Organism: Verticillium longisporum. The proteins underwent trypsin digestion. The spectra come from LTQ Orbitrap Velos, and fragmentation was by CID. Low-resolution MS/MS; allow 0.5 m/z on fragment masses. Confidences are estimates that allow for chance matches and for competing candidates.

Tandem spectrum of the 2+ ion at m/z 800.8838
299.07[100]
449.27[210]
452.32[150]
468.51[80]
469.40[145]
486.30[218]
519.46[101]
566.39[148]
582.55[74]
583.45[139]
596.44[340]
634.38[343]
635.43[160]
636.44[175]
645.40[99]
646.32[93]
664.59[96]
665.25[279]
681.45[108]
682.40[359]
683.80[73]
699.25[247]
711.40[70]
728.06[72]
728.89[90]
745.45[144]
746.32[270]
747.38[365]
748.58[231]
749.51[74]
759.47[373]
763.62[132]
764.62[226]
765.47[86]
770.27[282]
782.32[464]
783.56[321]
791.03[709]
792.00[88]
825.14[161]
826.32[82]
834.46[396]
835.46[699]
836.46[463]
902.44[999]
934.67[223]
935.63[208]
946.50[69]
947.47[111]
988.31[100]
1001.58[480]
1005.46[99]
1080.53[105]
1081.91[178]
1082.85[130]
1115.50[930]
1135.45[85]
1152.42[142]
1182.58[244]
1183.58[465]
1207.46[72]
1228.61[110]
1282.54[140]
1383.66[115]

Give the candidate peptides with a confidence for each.
1) SGNNLNVE[Methyl]YFTSGGK, 90%

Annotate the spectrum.
449.27 is y5, 469.40 is b5-NH3, 486.30 is b5, 582.55 is b6-H2O, 583.45 is b6-NH3, 596.44 is y6, 681.45 is b7-H2O, 682.40 is b7-NH3, 699.25 is b7, 728.89 is y13++, 759.47 is y7, 902.44 is y8, 1001.58 is y9, 1005.46 is b9, 1115.50 is y10, 1135.45 is b10-NH3, 1152.42 is b10, 1228.61 is y11

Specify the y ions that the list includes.
y5, y6, y7, y8, y9, y10, y11 and y13.